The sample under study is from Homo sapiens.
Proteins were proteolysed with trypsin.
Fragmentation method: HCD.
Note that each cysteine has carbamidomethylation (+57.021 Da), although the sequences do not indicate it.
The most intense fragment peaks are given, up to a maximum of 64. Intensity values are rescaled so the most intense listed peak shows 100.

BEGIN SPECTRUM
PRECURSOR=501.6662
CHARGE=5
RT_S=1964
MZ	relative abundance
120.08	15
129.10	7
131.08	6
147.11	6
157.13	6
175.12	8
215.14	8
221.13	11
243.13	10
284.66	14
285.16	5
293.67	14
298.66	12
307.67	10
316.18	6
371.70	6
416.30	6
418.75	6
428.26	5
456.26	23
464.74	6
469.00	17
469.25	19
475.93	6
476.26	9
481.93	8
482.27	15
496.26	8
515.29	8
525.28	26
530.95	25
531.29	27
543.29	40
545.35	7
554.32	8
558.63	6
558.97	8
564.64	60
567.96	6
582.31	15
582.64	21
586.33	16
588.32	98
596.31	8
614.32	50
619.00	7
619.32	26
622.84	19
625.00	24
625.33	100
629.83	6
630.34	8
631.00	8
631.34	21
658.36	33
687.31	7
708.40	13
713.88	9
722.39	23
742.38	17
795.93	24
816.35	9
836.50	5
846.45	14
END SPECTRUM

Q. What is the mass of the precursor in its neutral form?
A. By the relation M = (m/z − 1.00728) × 5, M is 2503.295 Da.

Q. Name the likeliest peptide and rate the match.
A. GRLESAQATFQAHRDKYEKLR - confident, 99%

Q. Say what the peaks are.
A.
* 120.08 = Imm-F
* 175.12 = y1
* 215.14 = int. LE-CO
* 243.13 = int. LE
* 298.66 = b6-H2O++
* 307.67 = b6++
* 371.70 = b7++
* 416.30 = y3
* 418.75 = y6++
* 428.26 = a4
* 456.26 = b4
* 481.93 = y11+++
* 515.29 = a5
* 525.28 = b5-H2O
* 530.95 = y12+++
* 531.29 = y12+++ isotope
* 543.29 = b5
* 554.32 = y8++
* 564.64 = y13+++
* 586.33 = a6
* 588.32 = y14+++
* 596.31 = b6-H2O
* 614.32 = b6
* 622.84 = y9++
* 631.00 = y15+++
* 658.36 = y10++
* 708.40 = y5
* 713.88 = y11-NH3++
* 722.39 = y11++
* 742.38 = b7
* 795.93 = y12++
* 836.50 = y6
* 846.45 = y13++

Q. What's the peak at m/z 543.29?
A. m/z: 543.29 | Ion: b5 | Description: the first 5 residues (GRLES), charge 1+

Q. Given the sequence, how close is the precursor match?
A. Error in ppm: -3.9 (calculated m/z 501.6682).

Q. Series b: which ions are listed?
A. b4, b5, b6 and b7.